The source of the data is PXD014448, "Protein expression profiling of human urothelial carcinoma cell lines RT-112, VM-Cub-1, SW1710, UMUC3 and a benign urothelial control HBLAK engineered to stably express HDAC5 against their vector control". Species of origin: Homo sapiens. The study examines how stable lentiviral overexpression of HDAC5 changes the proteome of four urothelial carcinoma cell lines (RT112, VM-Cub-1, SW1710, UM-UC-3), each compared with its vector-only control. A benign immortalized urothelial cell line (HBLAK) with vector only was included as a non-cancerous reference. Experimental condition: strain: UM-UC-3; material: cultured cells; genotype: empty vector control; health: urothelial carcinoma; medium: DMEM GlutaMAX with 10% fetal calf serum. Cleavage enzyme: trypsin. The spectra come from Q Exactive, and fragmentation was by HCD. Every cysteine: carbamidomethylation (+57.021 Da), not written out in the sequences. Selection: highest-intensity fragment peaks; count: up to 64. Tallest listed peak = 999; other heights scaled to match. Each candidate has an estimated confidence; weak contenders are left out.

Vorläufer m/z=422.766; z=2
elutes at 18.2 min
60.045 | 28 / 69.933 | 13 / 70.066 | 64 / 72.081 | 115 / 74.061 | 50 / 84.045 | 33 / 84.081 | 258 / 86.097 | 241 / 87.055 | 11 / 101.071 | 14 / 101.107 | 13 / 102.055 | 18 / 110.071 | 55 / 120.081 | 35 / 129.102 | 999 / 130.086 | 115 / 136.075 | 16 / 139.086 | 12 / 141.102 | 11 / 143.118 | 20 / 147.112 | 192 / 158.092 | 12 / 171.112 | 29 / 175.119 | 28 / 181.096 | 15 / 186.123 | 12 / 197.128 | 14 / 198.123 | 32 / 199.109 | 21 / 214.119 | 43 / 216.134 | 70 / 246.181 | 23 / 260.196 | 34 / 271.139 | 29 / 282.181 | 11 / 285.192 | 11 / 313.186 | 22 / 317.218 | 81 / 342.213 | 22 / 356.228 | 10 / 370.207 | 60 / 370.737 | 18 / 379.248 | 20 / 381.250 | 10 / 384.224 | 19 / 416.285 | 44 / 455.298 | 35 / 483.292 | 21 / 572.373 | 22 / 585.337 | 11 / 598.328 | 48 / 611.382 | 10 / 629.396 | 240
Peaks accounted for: y1+ +K 147.112 | y2+ +I 260.196 | y3+ +G 317.218 | y4+ +V 416.285 | y6+ +GV 572.373 | y7+ +G 629.396 | y8++ +K 379.248 | b2+ +SK 216.134 | b7+ 585.337 | y1-H2O+ 129.102 | y1-NH3+ 130.086 | y8-NH3++ 370.737 | b2-H2O+ 198.123 | b2-NH3+ 199.109 | a1+ 60.045 | internal GGV 214.119 | internal GGVV 313.186 | internal KGGV 342.213 | Imm-V 72.081 | Imm-K-NH3 84.081 | Imm-L/I 86.097 | Imm-K 101.107
Top candidate: SKGGVVGIK, probability 0.99
Mods: none; Elemental formula: C37H69N11O11; Calculated mass: 843.5178 Da; Explained intensity: 78%; Bond coverage: 7 of 8; Taxon: Homo sapiens; Neutral mass: 843.517 Da; Order not fixed by the main ion series: G4-V5